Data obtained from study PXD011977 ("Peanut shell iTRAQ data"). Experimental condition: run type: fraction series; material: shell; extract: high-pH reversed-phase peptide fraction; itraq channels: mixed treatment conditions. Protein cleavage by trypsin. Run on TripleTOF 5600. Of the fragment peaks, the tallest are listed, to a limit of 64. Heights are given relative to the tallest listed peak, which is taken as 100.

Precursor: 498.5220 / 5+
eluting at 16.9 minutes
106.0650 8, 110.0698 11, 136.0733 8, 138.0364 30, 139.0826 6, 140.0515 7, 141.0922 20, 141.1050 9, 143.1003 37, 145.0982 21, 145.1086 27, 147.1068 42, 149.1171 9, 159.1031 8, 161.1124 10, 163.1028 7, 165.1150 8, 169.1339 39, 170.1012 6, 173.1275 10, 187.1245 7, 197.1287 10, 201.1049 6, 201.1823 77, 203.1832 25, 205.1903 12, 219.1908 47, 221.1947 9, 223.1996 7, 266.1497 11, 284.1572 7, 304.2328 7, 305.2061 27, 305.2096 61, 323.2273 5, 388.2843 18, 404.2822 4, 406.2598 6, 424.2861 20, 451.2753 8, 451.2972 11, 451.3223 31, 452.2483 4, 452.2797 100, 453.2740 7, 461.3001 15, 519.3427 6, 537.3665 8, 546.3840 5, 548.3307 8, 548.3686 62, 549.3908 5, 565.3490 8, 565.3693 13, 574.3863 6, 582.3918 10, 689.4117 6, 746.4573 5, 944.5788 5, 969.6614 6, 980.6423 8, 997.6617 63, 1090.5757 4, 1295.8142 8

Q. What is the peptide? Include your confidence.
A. [iTRAQ8plex]-FLK[iTRAQ8plex]PVSIDK[iTRAQ8plex]PK[iTRAQ8plex] [secure, 99%]

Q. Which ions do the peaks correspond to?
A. 452.2797 b(1)+; 997.6617 b(3)+; 548.3686 y(2)+; 305.2096 tag ion; 451.3223 y(1)+; 424.2861 a(1)+; 565.3693 b(2)+; 266.1497 int. PVS-H2O; 537.3665 a(2)+; 1295.8142 y(6)+; 980.6423 b(3)-NH3+; 284.1572 int. PVS; 969.6614 a(3)+; 746.4573 y(8)++

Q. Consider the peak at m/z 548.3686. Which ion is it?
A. The peak at m/z 548.3686 is the ion y(2)+, which here means the last 2 residues (PK), charge 1+.